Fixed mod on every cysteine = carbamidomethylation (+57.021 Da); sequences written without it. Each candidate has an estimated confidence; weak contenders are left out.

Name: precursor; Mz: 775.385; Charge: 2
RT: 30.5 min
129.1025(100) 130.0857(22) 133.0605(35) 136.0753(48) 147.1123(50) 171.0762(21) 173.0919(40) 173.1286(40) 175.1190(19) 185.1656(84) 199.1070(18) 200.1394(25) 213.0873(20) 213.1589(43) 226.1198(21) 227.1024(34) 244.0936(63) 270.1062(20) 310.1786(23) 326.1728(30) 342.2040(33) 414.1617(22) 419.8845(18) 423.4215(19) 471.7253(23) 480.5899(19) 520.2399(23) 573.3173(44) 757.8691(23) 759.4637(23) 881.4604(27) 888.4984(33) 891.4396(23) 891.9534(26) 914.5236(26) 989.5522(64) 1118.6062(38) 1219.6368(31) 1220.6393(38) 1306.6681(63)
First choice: DQSTETEVLETGIK
ID confidence: confident, 99%
Modifications: none
Molecular formula: C64H108N16O28
Monoisotopic mass: 1548.7519 Da
Bonds covered: 7 of 13
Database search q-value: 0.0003
Precursor neutral mass: 1548.755 Da
Order not shown by the fragments: D1-Q2, V8-I13
Peaks accounted for: y1 147.1123; y7 759.4637; y8 888.4984; y9 989.5522; y10 1118.6062; y11 1219.6368; y12 1306.6681; b2 244.0936; y1-H2O 129.1025; y1-NH3 130.0857; b4-H2O 414.1617; int. EVL 342.2040; y11 isotope 1220.6393

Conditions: Species listed for the study: Anaerostipes caccae and Pseudoramibacter alactolyticus. Experimental condition: material: cells; time: mid-exponential phase. Proteolysis was carried out with trypsin. Fragment spectra were generated by HCD and measured on Q Exactive.